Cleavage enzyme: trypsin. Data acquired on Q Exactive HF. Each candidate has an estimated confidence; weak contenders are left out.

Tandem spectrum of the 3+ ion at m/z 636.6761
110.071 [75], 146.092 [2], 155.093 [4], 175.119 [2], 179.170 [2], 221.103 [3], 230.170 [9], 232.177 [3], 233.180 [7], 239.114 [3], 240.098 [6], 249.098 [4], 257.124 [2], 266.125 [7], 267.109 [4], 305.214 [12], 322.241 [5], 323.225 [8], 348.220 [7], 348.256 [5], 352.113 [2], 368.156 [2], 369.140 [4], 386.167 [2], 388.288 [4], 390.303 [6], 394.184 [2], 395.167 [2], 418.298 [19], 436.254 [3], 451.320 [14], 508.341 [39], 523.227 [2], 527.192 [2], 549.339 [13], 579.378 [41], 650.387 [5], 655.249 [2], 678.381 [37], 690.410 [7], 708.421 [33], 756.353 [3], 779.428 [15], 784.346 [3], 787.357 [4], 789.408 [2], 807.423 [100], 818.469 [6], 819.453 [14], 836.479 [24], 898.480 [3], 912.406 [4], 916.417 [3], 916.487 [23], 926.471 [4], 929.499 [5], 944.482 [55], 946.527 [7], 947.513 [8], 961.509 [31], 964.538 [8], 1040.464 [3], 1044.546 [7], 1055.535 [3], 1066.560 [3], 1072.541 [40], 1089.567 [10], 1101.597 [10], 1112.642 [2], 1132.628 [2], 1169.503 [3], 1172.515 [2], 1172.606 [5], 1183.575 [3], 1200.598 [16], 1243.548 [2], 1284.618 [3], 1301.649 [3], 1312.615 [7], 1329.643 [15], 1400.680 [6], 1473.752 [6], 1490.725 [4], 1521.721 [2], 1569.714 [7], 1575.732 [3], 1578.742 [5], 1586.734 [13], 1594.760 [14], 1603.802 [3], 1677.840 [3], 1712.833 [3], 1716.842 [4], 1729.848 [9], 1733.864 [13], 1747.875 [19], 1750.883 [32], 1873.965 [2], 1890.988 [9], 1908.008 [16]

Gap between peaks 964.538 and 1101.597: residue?
They sit 137.059 apart, and that matches histidine (H) (residue mass 137.059).

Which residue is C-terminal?
K (lysine).

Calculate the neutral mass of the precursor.
Evaluating 3 × (m/z − 1.00728) gives 1907.006 Da.

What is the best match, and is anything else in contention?
1. [+304.2071]-IMEEHQQEAGK[+304.2071] (confidence 99%)

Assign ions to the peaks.
110.071 [H immonium]; 239.114 [int. EH-CO]; 249.098 [int. EH-H2O]; 257.124 [int. QQ]; 266.125 [int. HQ]; 267.109 [int. EH]; 305.214 [intact tag]; 368.156 [int. QQE-H2O]; 386.167 [int. QQE]; 390.303 [a1]; 394.184 [int. HQQ]; 395.167 [int. EHQ]; 418.298 [b1]; 451.320 [y1]; 508.341 [y2]; 523.227 [int. EHQQ]; 527.192 [int. MEEH]; 549.339 [b2]; 579.378 [y3]; 650.387 [a3]; 678.381 [b3]; 690.410 [y4-H2O]; 708.421 [y4]; 779.428 [a4]; 789.408 [b4-H2O]; 807.423 [b4]; 818.469 [y5-H2O]; 819.453 [y5-NH3]; 836.479 [y5]; 916.487 [a5]; 926.471 [b5-H2O]; 944.482 [b5]; 946.527 [y6-H2O]; 947.513 [y6-NH3]; 964.538 [y6]; 1044.546 [a6]; 1072.541 [b6]; 1101.597 [y7]; 1172.606 [a7]; 1183.575 [b7-NH3]; 1200.598 [b7]; 1301.649 [a8]; 1312.615 [b8-NH3]; 1329.643 [b8]; 1400.680 [b9]; 1490.725 [y10]; 1908.008 [precursor]

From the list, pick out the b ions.
b1, b2, b3, b4, b5, b6, b7, b8 and b9.

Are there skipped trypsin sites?
None present.

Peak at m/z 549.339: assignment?
mz=549.339; ion=b2; description=the first 2 residues (IM), charge 1+

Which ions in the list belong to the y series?
y1, y2, y3, y4, y5, y6, y7 and y10.